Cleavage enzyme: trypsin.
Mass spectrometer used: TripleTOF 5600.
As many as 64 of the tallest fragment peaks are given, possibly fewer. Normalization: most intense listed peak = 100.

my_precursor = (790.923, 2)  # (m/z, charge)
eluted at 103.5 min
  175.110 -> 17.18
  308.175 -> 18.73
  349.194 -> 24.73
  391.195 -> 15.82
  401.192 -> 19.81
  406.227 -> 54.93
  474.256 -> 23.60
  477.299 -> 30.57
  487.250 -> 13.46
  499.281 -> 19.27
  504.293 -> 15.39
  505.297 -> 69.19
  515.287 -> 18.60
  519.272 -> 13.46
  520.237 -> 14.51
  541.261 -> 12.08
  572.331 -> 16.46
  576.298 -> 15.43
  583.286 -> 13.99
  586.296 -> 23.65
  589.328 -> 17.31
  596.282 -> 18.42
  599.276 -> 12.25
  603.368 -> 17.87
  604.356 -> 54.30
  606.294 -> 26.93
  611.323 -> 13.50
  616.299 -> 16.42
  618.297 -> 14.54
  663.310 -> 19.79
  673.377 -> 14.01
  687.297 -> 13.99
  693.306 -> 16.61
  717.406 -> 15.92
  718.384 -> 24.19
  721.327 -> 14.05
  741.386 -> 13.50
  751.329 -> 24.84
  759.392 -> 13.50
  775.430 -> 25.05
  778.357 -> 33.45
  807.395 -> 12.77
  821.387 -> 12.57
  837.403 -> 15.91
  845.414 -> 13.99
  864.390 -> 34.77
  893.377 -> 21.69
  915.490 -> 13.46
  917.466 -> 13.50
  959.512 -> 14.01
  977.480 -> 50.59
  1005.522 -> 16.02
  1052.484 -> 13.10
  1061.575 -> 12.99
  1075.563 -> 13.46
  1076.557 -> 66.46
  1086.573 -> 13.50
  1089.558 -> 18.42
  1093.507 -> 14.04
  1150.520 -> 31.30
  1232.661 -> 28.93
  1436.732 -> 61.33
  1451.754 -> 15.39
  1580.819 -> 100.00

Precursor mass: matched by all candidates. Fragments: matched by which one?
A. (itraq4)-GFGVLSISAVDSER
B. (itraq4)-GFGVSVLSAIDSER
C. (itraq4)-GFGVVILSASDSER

C. Compare the matched b and y ions: 6 for A, 6 for B and 10 for C.

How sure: confident
Fragment annotation:
ion	m/z
y3	391.195
y7	751.329
y8	864.390
y9	977.480
y10	1076.557
y12	1232.661
b2	349.194
b3	406.227
b4	505.297
b5	604.356